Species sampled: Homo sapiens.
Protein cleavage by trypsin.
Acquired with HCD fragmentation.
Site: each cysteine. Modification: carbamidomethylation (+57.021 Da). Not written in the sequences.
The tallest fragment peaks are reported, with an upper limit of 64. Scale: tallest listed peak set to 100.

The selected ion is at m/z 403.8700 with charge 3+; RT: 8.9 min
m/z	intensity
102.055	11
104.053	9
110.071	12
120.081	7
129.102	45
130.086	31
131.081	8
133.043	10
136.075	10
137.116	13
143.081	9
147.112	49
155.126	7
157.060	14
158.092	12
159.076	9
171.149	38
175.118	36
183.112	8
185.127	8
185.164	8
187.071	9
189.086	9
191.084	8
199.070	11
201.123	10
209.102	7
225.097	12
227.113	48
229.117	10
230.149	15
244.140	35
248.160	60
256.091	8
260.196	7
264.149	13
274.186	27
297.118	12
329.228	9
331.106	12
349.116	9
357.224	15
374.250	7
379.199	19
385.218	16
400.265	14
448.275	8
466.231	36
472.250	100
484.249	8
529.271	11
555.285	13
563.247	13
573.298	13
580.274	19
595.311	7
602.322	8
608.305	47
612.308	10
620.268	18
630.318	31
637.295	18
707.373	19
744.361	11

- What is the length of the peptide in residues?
  11 amino acid residues.

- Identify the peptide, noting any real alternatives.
  SRLDTGNSMTK
Confidence: fairly high, 90%
Other contenders: n/a

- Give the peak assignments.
  * 104.053 = imm(M)
* 129.102 = y(1)-H2O
* 130.086 = y(1)-NH3
* 131.081 = int. TG-CO
* 147.112 = y(1)
* 159.076 = int. TG
* 201.123 = int. LD-CO
* 227.113 = b(2)-NH3
* 229.117 = int. LD
* 230.149 = y(2)-H2O
* 244.140 = b(2)
* 248.160 = y(2)
* 329.228 = a(3)
* 357.224 = b(3)
* 379.199 = y(3)
* 385.218 = int. RLD
* 466.231 = y(4)
* 472.250 = b(4)
* 555.285 = b(5)-H2O
* 563.247 = y(5)-NH3
* 573.298 = b(5)
* 580.274 = y(5)
* 602.322 = a(6)
* 612.308 = b(6)-H2O
* 620.268 = y(6)-NH3
* 630.318 = b(6)
* 637.295 = y(6)
* 744.361 = b(7)

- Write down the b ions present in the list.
  b2, b3, b4, b5, b6 and b7.

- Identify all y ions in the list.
  y1, y2, y3, y4, y5 and y6.

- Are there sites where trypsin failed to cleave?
  It contains 1, located after R2.